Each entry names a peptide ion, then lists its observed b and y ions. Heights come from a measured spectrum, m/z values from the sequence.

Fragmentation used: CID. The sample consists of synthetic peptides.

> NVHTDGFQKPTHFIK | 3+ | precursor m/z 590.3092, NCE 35
176.092[1] = b3++
204.136[1] = y3++
214.119[38] = b2
260.197[30] = y2
284.130[8] = b5++
323.190[7] = y5++
351.178[55] = b3
371.716[39] = y6++
386.175[11] = b7++
407.265[21] = y3
435.763[41] = y7++
450.204[10] = b8++
452.225[25] = b4
499.793[12] = y8++
544.324[32] = y4
567.252[110] = b5
573.327[286] = y9++
601.838[213] = y10++
613.302[4] = b11++
624.274[14] = b6
645.372[21] = y5
659.351[71] = y11++
681.831[67] = b12++
709.875[364] = y12++
742.425[362] = y6
755.365[74] = b13++
771.342[63] = b7
778.404[999] = y13++
811.907[280] = b14++
827.939[9] = y14++
870.520[27] = y7
899.401[123] = b8
998.578[8] = y8
1027.496[12] = b9
1145.647[1] = y9
1202.668[5] = y10
1317.695[6] = y11

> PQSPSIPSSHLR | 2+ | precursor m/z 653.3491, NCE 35
226.119[200] = b2
288.203[15] = y2
313.151[243] = b3
348.693[15] = y6++
405.235[18] = y7++
410.203[13] = b4
425.262[18] = y3
497.235[74] = b5
497.277[74] = y9++
509.751[3] = b10++
512.294[14] = y4
540.793[143] = y10++
566.293[6] = b11++
599.326[36] = y5
604.823[56] = y11++
610.320[288] = b6
696.379[999] = y6
707.372[9] = b7
794.404[11] = b8
809.463[62] = y7
881.436[15] = b9
896.495[51] = y8
993.548[713] = y9
1018.495[26] = b10
1080.580[743] = y10
1131.579[42] = b11
1208.638[6] = y11

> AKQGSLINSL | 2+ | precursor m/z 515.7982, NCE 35
200.139[205] = b2
219.134[228] = y2
236.629[2] = b5++
293.171[4] = b6++
328.198[89] = b3
333.177[448] = y3
385.219[766] = b4
406.735[35] = b8++
446.261[194] = y4
450.251[761] = b9++
472.251[158] = b5
480.280[78] = y9++
559.345[147] = y5
585.336[332] = b6
646.377[111] = y6
698.420[999] = b7
703.398[69] = y7
812.462[395] = b8
831.457[533] = y8
899.495[113] = b9
959.552[1] = y9